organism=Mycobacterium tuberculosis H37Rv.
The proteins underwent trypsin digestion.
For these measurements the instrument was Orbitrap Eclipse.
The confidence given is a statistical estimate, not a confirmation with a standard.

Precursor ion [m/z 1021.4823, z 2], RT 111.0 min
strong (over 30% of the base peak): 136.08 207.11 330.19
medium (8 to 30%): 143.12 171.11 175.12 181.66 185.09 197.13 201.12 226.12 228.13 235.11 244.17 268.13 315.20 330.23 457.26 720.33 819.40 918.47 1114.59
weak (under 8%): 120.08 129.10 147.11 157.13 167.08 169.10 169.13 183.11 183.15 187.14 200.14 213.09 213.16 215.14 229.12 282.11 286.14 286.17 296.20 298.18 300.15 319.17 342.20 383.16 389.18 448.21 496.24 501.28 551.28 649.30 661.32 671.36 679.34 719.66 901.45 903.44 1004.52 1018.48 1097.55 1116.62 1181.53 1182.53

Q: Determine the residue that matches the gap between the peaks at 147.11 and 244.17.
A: Observed 97.06, residue mass 97.05, matched to proline (P).

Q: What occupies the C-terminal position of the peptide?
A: Lysine, i.e. K.

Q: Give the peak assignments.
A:
y(1)-H2O: 129.10
Imm-Y: 136.08
y(1): 147.11
a(2): 207.11
b(2): 235.11
y(2): 244.17
internal PST-H2O: 268.13
internal PST: 286.14
y(3)-NH3: 298.18
internal AID: 300.15
y(3): 315.20
y(4): 501.28
y(5): 661.32
y(7): 903.44
y(8): 1018.48
y(9): 1181.53
y(9) isotope: 1182.53

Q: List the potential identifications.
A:
1. YAIDPSTLYDELC[Carbamidomethyl]WAPK - 0.99

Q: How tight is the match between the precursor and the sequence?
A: The deviation from the calculated m/z of 1021.4824 is -0.1 ppm.

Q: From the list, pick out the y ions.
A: y1, y2, y3, y4, y5, y7, y8 and y9.

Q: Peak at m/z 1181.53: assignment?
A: The ion observed at m/z 1181.53 is y(9). It represents the last 9 residues (YDELCWAPK), charge 1+.